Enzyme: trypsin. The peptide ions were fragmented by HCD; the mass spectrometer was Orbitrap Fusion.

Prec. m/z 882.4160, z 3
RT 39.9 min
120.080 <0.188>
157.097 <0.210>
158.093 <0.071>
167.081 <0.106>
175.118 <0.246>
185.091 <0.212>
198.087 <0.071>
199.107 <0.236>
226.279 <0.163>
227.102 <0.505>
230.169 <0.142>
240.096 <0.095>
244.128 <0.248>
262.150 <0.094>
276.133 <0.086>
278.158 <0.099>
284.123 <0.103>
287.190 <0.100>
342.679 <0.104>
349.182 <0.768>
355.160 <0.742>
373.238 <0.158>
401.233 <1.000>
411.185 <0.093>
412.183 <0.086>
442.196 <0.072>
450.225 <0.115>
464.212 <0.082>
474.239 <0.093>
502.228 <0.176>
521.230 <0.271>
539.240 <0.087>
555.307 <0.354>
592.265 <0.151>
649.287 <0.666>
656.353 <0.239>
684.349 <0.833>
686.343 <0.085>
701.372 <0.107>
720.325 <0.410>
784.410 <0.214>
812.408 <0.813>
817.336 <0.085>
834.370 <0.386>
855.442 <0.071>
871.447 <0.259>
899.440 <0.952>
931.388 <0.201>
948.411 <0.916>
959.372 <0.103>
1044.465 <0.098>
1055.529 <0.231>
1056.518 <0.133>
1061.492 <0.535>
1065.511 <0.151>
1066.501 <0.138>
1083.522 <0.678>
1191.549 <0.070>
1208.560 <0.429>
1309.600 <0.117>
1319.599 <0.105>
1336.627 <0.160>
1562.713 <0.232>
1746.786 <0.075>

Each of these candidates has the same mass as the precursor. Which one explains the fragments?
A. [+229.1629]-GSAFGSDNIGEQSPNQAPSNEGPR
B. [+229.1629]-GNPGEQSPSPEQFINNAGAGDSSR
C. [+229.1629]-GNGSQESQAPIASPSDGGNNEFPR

Answer: B
Number of matched b and y ions: 2 for A, 22 for B and 3 for C.

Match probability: 99%
Fragment ions: {"120.080": "immonium F", "157.097": "internal-SP-CO", "158.093": "y1-NH3", "167.081": "internal-SP-H2O", "175.118": "y1", "185.091": "internal-SP", "199.107": "internal-PE-CO", "227.102": "internal-PE", "230.169": "tag ion", "262.150": "y2", "276.133": "internal-QF", "284.123": "internal-PGE", "287.190": "b1", "349.182": "y3", "355.160": "internal-PEQ", "373.238": "a2", "401.233": "b2", "411.185": "internal-PSPE", "412.183": "internal-PGEQ", "464.212": "y4", "502.228": "internal-PEQF", "521.230": "y5", "539.240": "internal-PSPEQ", "555.307": "b4", "592.265": "y6", "649.287": "y7", "656.353": "a5", "684.349": "b5", "720.325": "y8", "784.410": "a6", "812.408": "b6", "817.336": "y9-NH3", "834.370": "y9", "871.447": "a7", "899.440": "b7", "931.388": "y10-NH3", "948.411": "y10", "1044.465": "y11-NH3", "1055.529": "a9", "1061.492": "y11", "1065.511": "b9-H2O", "1066.501": "b9-NH3", "1083.522": "b9", "1208.560": "y12", "1319.599": "y13-NH3", "1336.627": "y13", "1562.713": "y15", "1746.786": "y17"}